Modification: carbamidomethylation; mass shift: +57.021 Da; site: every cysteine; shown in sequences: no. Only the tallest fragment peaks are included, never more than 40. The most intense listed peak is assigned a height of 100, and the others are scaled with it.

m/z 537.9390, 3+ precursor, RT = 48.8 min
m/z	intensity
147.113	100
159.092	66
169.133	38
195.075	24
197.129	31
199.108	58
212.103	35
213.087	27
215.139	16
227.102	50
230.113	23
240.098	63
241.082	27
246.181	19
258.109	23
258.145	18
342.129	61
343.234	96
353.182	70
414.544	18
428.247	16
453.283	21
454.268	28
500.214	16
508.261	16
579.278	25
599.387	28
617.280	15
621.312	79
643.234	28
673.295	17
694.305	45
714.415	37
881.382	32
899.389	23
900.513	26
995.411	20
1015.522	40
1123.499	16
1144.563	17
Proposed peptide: QELPEDWDKQPVK
ID confidence: confident, 99%
Lower-ranked matches: none in contention
Modifications: none; Calculated mass: 1610.7940 Da; Precursor mass error: +0.7 ppm; Share of listed intensity explained: 81%; Protein match: Protein disulfide-isomerase (P4HB, A0A9L0RNA6); Precursor neutral mass: 1610.795 Da; Specificity: one end was not made by the enzyme; Residues the ladder does not order: Q1-E2, D6-W7, K9-Q10
Assignments:
147.113	100	y1
159.092	66	imm. W
169.133	38	int. PV-CO
195.075	24	unknown
197.129	31	int. PV
199.108	58	int. PE-CO
212.103	35	unknown
213.087	27	unknown
215.139	16	unknown
227.102	50	int. PE
230.113	23	a2
240.098	63	b2-H2O
241.082	27	b2-NH3
246.181	19	y2
258.109	23	b2
258.145	18	unknown
342.129	61	int. PED
343.234	96	y3
353.182	70	b3-H2O
414.544	18	y10+++
428.247	16	unknown
453.283	21	y4-H2O
454.268	28	y4-NH3
500.214	16	unknown
508.261	16	y8++
579.278	25	b5-H2O
599.387	28	y5
617.280	15	unknown
621.312	79	y10++
643.234	28	int. PEDWD
673.295	17	unknown
694.305	45	b6-H2O
714.415	37	y6
881.382	32	unknown
899.389	23	unknown
900.513	26	unknown
995.411	20	b8-H2O
1015.522	40	y8
1123.499	16	b9-H2O
1144.563	17	y9

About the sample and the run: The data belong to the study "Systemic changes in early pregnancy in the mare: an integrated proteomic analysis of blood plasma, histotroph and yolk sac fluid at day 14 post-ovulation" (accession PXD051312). Origin (species): Equus caballus. Protease used: trypsin. Fragment ions were generated by HCD.